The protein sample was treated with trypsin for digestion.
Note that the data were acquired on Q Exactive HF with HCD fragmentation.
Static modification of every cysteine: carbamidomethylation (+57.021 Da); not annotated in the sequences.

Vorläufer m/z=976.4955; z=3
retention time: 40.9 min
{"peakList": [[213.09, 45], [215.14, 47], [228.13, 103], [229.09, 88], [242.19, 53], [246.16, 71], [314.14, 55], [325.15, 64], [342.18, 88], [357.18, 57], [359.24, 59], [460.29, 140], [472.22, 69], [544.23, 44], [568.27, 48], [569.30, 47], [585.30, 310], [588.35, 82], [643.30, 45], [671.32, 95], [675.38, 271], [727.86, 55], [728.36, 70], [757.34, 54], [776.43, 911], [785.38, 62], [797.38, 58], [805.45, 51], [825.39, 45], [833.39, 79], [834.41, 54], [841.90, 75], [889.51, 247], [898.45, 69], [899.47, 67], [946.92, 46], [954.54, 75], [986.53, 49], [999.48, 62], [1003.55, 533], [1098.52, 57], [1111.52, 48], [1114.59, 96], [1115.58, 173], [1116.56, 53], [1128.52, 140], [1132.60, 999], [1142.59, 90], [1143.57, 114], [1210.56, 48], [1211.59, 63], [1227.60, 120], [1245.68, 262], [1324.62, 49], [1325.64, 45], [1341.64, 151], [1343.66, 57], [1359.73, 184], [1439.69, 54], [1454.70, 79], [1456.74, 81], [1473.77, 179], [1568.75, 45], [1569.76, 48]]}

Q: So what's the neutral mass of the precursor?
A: Take the m/z, subtract 1.00728, multiply what remains by 3, and you get 2926.465 Da.

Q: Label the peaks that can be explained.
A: 246.16 -> y2 +AR; 359.24 -> y3 +L; 460.29 -> y4 +T; 588.35 -> y5 +Q; 675.38 -> y6 +S; 776.43 -> y7 +T; 889.51 -> y8 +I; 1003.55 -> y9 +N; 1132.60 -> y10 +E; 1245.68 -> y11 +I; 1359.73 -> y12 +N; 1473.77 -> y13 +N; 1343.66 -> y24 2+; 242.19 -> b2 +IK; 585.30 -> b5 +NND; 797.38 -> b7 +PD; 999.48 -> b9 +TT; 1128.52 -> b10 +E; 1227.60 -> b11 +V; 1341.64 -> b12 +N; 671.32 -> b12 2+; 1454.70 -> b13 +L; 727.86 -> b13 2+; 1568.75 -> b14 +N; 841.90 -> b15 2+ +N; 898.45 -> b16 2+ +I; 986.53 -> y9-NH3; 1114.59 -> y10-H2O; 1115.58 -> y10-NH3; 1456.74 -> y13-NH3; 568.27 -> b5-NH3; 1210.56 -> b11-NH3; 833.39 -> b15-NH3 2+; 213.09 -> int DP; 215.14 -> int IT; 228.13 -> int NL; 229.09 -> int NN; 314.14 -> int PDT; 342.18 -> int NLN; 357.18 -> int NIE; 472.22 -> int KNND; 544.23 -> int PDTTE; 643.30 -> int PDTTEV; 728.36 -> b13 2+ 13C; 1569.76 -> b14 13C

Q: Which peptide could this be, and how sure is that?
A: IKNNDPDTTEVNLNNIENITSQTLAR
Conf.: 99%

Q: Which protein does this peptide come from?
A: Leiomodin-2 (A0A8D1MN60), residues 207 to 232; it is shared, with other genes numbering 3.

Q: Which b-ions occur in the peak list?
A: b2, b5, b7, b9, b10, b11, b12, b13, b14, b15 and b16.

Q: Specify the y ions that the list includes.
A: y2, y3, y4, y5, y6, y7, y8, y9, y10, y11, y12, y13 and y24.

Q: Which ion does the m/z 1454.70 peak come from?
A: m/z 1454.70 is due to b13, that is, the first 13 residues (IKNNDPDTTEVNL), charge 1+.